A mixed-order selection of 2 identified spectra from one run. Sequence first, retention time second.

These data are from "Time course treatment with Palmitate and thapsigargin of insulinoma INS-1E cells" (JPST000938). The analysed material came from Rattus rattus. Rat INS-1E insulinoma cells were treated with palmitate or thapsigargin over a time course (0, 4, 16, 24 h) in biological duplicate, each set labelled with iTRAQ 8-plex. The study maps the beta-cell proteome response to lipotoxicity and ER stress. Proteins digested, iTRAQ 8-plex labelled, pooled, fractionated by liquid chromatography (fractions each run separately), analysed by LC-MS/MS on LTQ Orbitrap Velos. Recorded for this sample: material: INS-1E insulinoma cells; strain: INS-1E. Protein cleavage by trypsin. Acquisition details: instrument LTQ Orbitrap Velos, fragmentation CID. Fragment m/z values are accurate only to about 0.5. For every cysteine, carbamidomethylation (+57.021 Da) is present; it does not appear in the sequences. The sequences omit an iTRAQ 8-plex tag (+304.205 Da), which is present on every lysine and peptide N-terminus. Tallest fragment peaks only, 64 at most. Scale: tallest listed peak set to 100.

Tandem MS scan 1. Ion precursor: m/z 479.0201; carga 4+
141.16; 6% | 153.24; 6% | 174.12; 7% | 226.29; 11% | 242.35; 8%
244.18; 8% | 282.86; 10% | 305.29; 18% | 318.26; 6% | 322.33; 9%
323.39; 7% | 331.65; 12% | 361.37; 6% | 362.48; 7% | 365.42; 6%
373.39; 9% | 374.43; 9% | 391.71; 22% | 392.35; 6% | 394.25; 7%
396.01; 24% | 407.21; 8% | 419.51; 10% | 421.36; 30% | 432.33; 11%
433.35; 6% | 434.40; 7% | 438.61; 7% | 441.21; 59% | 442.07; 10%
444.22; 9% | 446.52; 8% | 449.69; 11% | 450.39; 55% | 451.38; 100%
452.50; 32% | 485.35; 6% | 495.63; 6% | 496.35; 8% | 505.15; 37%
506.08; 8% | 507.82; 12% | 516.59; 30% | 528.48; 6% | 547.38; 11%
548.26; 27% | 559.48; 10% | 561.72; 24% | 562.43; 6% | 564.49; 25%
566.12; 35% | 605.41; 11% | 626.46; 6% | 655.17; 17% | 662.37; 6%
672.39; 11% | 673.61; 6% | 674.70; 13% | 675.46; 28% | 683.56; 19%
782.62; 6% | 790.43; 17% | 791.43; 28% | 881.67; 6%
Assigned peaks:
226.29,y(1)++
282.86,y(2)++
434.40,y(1)-NH3
441.21,y(4)++
451.38,y(1)
452.50,y(1) iso1
505.15,y(5)++
507.82,b(8)-H2O++
547.38,y(2)-NH3
548.26,b(3)
564.49,y(2)
566.12,b(9)++
605.41,b(4)
626.46,y(7)++
655.17,y(8)++
662.37,b(5)
675.46,b(10)++
683.56,y(9)++
782.62,y(3)
791.43,b(6)
881.67,y(4)
Matches: {"GGEGGELQVW[Dioxidation]IK": 0.90}
RT: 46.6 min

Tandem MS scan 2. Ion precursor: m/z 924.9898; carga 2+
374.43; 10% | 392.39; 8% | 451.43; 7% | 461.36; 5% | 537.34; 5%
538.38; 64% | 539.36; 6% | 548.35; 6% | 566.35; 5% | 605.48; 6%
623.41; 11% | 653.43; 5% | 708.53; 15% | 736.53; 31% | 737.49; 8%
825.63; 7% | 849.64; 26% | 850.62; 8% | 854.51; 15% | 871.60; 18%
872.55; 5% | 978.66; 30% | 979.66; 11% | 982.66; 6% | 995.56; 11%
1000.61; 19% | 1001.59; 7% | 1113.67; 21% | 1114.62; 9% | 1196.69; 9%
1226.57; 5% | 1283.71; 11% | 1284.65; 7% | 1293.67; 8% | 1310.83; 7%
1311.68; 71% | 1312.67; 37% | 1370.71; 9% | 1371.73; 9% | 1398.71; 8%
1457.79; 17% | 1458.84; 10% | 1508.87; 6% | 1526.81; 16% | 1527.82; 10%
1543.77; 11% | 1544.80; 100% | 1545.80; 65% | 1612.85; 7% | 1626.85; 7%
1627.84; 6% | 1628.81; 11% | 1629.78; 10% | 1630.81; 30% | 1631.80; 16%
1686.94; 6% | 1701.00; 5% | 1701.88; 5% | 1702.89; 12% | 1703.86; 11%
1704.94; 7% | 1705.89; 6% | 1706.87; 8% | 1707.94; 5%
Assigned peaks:
392.39,b(1)
461.36,b(2)-H2O
538.38,a(3) or y(2)
548.35,b(3)-H2O
566.35,b(3)
605.48,b(4)-H2O
623.41,b(4)
653.43,y(3)
708.53,a(5)
736.53,b(5)
737.49,b(5) iso1
849.64,b(6)
850.62,b(6) iso1
854.51,y(4)-NH3
871.60,y(4)
872.55,y(4) iso1
978.66,b(7)
979.66,b(7) iso1
982.66,y(5)-H2O
1000.61,y(5)
1001.59,y(5) iso1
1113.67,y(6)
1114.62,y(6) iso1
1196.69,b(8)
1283.71,y(8)
1284.65,y(8) iso1
1293.67,b(9)-H2O
1311.68,b(9)
1312.67,b(9) iso1
1370.71,y(9)
1371.73,y(9) iso1
1398.71,b(10)
1457.79,y(10)
1458.84,y(10) iso1
Matches: {"SSSGLLEW[Dioxidation]DSK": 0.90}
RT: 44.2 min